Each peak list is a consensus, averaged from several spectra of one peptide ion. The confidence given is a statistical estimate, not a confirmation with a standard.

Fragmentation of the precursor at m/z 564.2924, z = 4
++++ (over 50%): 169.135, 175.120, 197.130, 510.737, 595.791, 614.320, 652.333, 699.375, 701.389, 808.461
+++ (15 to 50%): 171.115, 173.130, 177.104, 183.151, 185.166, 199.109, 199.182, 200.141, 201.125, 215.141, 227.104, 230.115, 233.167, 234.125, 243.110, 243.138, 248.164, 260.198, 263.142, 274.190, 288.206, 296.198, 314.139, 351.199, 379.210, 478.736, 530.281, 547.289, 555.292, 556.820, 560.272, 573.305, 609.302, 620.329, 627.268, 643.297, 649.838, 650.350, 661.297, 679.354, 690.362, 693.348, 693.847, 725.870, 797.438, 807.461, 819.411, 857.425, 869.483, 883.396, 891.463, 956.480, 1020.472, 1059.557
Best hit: FGQGEAAPVVAPAPAPAPEVQTK, carrying a sodium ion in place of a proton (+21.982 Da) at an undetermined site
Probability correct: 90%
Protein match: Outer membrane protein A (ompA, P0A910); Protein positions: 191-213
Peaks accounted for: 177.104 (a(2)), 243.110 (GQG internal), 296.198 (PVV internal), 530.281 (y(10)^2), 609.302 (y(5)-NH3), 614.320 (y(12)^2), 643.297 (b(7)-H2O), 649.838 (y(13)^2), 650.350 (y(13)^2 M+1), 661.297 (b(7)), 690.362 (y(14)-H2O^2), 699.375 (y(14)^2), 797.438 (y(16)^2), 857.425 (b(9)), 891.463 (y(8)), 956.480 (b(10)), 1059.557 (y(10))

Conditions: Sample organism: Escherichia coli. Dissociation method: HCD.